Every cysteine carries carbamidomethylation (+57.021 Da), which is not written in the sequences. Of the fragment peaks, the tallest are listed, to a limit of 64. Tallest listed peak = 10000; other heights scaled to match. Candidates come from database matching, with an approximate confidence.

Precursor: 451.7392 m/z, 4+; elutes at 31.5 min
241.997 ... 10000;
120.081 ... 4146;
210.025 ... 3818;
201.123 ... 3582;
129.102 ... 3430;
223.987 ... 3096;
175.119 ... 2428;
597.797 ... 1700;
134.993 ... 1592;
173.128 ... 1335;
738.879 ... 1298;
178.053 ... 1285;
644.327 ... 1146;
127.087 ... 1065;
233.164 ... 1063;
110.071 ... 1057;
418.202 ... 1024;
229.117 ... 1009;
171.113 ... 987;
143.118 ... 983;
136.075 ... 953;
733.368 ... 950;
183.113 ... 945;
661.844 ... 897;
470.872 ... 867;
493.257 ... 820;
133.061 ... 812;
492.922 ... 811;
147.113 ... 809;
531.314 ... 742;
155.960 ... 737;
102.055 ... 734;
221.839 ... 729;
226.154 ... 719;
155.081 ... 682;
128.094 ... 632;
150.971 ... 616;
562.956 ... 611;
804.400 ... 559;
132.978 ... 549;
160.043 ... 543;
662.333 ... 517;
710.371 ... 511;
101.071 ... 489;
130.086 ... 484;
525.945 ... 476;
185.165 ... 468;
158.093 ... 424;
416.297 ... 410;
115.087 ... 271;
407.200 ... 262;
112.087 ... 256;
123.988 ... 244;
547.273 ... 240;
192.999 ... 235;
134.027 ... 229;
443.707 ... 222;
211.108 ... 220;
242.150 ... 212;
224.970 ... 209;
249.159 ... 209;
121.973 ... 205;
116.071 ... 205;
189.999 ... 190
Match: VEVGPKTYIRQDNER
Certainty: 0.99
Modified residues: none | Formula: C77H126N24O26 | Theoretical neutral mass: 1802.9275 Da | Precursor error: +0.1 ppm | Intensity explained: 26% | Backbone bonds with an ion: 8 of 14 | From protein: Major vault protein (MVP, Q14764) | Location: 28-42 | Order taken from the database: V1-E2, Y8-D12, N13-E14
Fragment matches: 101.071 imm. Q | 102.055 imm. E | 112.087 imm. R-NH3 | 136.075 imm. Y | 158.093 y1-NH3+ | 175.119 y1+ | 201.123 a2+ | 211.108 b2-H2O+ | 229.117 b2+ | 418.202 y3+ | 492.922 y12+++ | 493.257 y12+++ isotope | 525.945 y13+++ | 547.273 y8++ | 597.797 y9++ | 661.844 y10++ | 710.371 y11++ | 738.879 y12++

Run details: Taxon: Homo sapiens. Recorded for this sample: material: colon tissue; method: LC-MS/MS, Q Exactive HF. The enzyme used for digestion was trypsin. Fragmentation = HCD.